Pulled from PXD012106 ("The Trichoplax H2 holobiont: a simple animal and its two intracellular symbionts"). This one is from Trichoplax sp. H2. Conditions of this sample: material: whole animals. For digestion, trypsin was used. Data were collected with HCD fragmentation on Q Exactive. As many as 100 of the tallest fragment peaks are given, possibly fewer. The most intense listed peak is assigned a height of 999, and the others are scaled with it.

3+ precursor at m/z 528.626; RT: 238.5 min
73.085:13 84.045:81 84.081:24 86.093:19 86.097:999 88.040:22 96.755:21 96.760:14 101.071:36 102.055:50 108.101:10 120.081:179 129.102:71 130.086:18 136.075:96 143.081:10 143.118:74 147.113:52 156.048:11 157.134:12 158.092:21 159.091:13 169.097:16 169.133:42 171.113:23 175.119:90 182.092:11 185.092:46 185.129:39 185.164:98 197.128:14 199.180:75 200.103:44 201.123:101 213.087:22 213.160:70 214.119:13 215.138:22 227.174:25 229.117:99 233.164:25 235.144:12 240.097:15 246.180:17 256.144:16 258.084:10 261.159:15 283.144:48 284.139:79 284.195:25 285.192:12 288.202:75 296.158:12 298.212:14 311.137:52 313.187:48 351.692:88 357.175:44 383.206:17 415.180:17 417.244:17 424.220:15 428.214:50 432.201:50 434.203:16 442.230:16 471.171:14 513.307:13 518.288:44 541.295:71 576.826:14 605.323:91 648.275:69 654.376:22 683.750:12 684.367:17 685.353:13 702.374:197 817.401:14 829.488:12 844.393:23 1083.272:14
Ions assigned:
* 175.119 = y1 +R
* 288.202 = y2 +L
* 417.244 = y3 +E
* 518.288 = y4 +T
* 605.323 = y5 +S
* 702.374 = y6 +P
* 351.692 = y6^2
* 817.401 = y7 +D
* 229.117 = b2 +VE
* 357.175 = b3 +Q
* 428.214 = b4 +A
* 541.295 = b5 +L
* 654.376 = b6 +I
* 158.092 = y1-NH3
* 684.367 = y6-H2O
* 685.353 = y6-NH3
* 201.123 = a2
* 157.134 = internal AL-CO
* 185.092 = internal PS
* 185.129 = internal AL
* 199.180 = internal LI-CO
* 200.103 = internal QA
* 213.087 = internal DP
* 227.174 = internal LI
* 298.212 = internal ALI
* 313.187 = internal QAL
* 415.180 = internal PSTE
* 442.230 = internal EQAL
* 84.045 = immonium E-H2O
* 86.097 = immonium L/I
* 88.040 = immonium D
* 101.071 = immonium Q
* 102.055 = immonium E
Peptide call: VEQALILDPSTELR
Confidence in the match: 0.99
Mods: none
Matched intensity: 63%
Residues the ladder does not order: V1-E2